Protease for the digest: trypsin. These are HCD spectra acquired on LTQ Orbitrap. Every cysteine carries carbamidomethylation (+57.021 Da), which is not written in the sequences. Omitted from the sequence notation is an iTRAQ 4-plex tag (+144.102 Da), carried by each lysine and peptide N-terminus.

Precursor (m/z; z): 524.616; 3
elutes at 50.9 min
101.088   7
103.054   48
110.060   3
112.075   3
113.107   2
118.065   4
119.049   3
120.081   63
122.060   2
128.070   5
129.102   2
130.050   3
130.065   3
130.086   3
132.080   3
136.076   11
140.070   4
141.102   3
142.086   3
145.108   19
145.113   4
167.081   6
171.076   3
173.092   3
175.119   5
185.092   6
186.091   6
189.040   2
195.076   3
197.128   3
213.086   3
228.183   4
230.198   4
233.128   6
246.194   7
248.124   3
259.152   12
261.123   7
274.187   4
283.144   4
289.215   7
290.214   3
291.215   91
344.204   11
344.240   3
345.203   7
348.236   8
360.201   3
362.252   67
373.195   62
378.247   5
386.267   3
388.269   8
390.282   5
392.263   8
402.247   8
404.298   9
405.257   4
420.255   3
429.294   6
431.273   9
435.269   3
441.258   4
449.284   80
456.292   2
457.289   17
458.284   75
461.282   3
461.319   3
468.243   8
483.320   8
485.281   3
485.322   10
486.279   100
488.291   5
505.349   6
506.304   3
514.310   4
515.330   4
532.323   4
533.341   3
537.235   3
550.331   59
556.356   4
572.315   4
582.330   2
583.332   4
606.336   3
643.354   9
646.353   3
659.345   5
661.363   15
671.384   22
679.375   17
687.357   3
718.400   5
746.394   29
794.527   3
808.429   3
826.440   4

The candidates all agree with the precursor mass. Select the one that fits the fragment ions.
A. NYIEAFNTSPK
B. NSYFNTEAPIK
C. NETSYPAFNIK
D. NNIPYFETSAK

D, i.e. NNIPYFETSAK. Looking at matched b and y ions, we get 3 for A, 3 for B, 3 for C and 11 for D.

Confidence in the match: secure, 99%
Ion assignments: 291.215 y1; 362.252 y2; 449.284 y3; 550.331 y4; 679.375 y5; 826.440 y6; 259.152 b1; 373.195 b2; 486.279 b3; 583.332 b4; 746.394 b5; 274.187 y1-NH3; 344.240 y2-H2O; 431.273 y3-H2O; 532.323 y4-H2O; 661.363 y5-H2O; 808.429 y6-H2O; 345.203 a2; 458.284 a3; 718.400 a5; 233.128 int. PY-CO; 261.123 int. PY; 537.235 int. PYFE; 120.081 F immonium; 136.076 Y immonium; 145.108 tag ion